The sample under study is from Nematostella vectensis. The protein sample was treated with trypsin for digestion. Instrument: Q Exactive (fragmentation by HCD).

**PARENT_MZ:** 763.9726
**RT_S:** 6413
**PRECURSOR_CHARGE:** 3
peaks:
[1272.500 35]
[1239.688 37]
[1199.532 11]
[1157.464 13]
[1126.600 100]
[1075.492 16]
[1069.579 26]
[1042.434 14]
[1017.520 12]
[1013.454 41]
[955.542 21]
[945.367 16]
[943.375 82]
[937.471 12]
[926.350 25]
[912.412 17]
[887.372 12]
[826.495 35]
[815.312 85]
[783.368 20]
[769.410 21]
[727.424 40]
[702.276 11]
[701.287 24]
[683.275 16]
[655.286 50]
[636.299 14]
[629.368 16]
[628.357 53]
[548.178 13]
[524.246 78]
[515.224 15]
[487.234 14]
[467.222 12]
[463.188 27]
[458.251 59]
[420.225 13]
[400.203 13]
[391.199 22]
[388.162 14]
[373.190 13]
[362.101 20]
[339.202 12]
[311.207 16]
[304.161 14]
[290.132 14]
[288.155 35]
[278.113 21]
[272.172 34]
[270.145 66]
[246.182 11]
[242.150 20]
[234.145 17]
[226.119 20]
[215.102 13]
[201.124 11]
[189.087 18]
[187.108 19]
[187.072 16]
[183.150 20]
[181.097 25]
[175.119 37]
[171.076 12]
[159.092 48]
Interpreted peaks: 815.31 = y6; 943.38 = y7; 524.25 = y4; 655.29 = y5; 159.09 = immonium W; 175.12 = y1; 1272.50 = y10; 463.19 = y7-H2O(2+); 926.35 = y7-NH3; 701.29 = b7; 362.10 = internal-MDD; 683.28 = b7-H2O; 187.07 = b2; 1042.43 = y8; 304.16 = y2; 388.16 = internal-VQC(cam); 1157.46 = y9; 548.18 = internal-WMDD; 887.37 = b8; 467.22 = y3; 702.28 = y11(2+)
Peptide: GESC(cam)GPIWMDDVQC(cam)MGYER
Probability correct: 0.99
Alternative assignments: nothing close
Modifications: carbamidomethylation on C4 and carbamidomethylation on C14
Formula: C94H140N26O33S4
Calculated monoisotopic mass: 2288.8959 Da
Organism: Nematostella vectensis
Neutral mass: 2288.896 Da
Residues the ladder does not order: G1-E2, S3-I7